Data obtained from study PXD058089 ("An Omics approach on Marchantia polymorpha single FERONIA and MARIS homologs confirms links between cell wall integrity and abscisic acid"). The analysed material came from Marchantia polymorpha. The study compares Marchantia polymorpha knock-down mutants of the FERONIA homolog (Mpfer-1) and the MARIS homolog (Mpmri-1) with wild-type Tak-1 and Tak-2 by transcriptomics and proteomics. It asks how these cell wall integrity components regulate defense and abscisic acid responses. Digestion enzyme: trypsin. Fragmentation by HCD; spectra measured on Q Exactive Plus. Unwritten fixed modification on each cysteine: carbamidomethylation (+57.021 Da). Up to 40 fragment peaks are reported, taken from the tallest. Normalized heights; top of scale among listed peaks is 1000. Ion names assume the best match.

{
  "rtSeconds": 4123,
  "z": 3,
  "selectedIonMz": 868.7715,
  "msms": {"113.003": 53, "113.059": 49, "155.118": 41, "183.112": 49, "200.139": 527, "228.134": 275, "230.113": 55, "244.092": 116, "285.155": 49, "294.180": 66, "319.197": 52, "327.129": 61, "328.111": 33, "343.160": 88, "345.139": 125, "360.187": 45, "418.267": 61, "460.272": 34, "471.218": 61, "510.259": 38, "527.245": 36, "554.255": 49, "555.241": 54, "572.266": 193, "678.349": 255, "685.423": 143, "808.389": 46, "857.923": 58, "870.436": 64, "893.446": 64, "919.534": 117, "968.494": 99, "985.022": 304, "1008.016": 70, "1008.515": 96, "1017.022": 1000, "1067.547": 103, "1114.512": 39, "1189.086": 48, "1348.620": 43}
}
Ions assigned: {"319.197": "y3+", "418.267": "y4+", "685.423": "y7+", "919.534": "y9+", "460.272": "y9++", "870.436": "y16++", "968.494": "y18++", "1017.022": "y19++", "1067.547": "y20++", "1189.086": "y22++", "228.134": "b2+", "343.160": "b3+", "471.218": "b4+", "572.266": "b5+", "985.022": "y19-CH4SO++", "1008.016": "y19-H2O++", "1008.515": "y19-NH3++", "554.255": "b5-H2O+", "555.241": "b5-NH3+", "200.139": "a2+", "230.113": "int QT", "244.092": "int DQ", "294.180": "int PPV", "327.129": "int DQT-H2O", "345.139": "int DQT", "510.259": "int PPVSE"}
Likeliest peptide: NIDQTPPVSESQLM(+15.99)EPHPAVVATK (confidence 90%)
PTMs: oxidation on M14 | Precursor mass error: +1.0 ppm | Explained intensity: 82% | Bonds covered: 10 of 23 | Order not fixed by the main ion series: N1-I2, P7-V8, S9-E15, P16-H17, P18-V20, A22-K24